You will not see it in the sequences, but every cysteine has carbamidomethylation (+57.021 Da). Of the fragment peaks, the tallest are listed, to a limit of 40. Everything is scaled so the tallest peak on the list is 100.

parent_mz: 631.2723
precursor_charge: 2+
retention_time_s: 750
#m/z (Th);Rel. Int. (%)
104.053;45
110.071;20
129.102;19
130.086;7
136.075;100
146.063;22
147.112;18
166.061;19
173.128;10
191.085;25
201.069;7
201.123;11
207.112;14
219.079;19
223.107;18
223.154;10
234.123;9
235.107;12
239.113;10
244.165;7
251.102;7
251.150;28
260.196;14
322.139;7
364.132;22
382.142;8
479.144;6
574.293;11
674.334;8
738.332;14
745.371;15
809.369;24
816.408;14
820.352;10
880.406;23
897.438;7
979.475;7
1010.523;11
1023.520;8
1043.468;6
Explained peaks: 104.053 M immonium | 129.102 y1-H2O | 130.086 y1-NH3 | 136.075 Y immonium | 147.112 y1 | 191.085 a2 | 201.069 b2-H2O | 207.112 internal YA-CO | 219.079 b2 | 223.107 internal SY-CO | 235.107 internal YA | 251.102 internal SY | 260.196 y2 | 322.139 internal SYA | 364.132 b3-H2O | 382.142 b3 | 479.144 internal SM(ox)ED | 674.334 y6-CH4SO | 738.332 y6 | 745.371 y7-CH4SO | 809.369 y7 | 816.408 y8-CH4SO | 880.406 y8 | 979.475 y9-CH4SO | 1043.468 y9
Best match: MSYAASM(ox)EDIK (secure, 99%)
Modified residues: oxidation on M7; Chemical formula: C52H84N12O20S2; Monoisotopic mass: 1260.5366 Da; Mass error: -5.2 ppm; Intensity explained: 70%; Bonds covered: 6 of 10; Protein: Aminotransferase (COPRO5265_1194, B5Y9Q5); Residues: 366-376; Species: Coprothermobacter proteolyticus; Precursor neutral mass: 1260.530 Da; Order not shown by the fragments: M1-S2, S6-D9

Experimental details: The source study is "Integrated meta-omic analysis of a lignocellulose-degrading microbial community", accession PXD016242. A cellulose-degrading, methane-producing microbial consortium (SEM1b) enriched from a biogas reactor was grown on spruce cellulose and sampled over its life cycle at eight time points in triplicate flasks. Metaproteomics, with metatranscriptomics and metabolomics, was used to estimate absolute protein and RNA levels and protein-to-RNA ratios per population over time. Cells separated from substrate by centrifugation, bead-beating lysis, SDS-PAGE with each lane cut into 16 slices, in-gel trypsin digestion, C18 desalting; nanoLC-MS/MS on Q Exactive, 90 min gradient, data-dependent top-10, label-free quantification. Sample conditions: organism: SEM1b microbial consortium (Ruminiclostridium thermocellum, Coprothermobacter proteolyticus, Methanothermobacter thermautotrophicus and others); material: cells from culture; medium: spruce cellulose medium; time: 18 h. Protein cleavage by trypsin. Data were collected with HCD fragmentation on Q Exactive.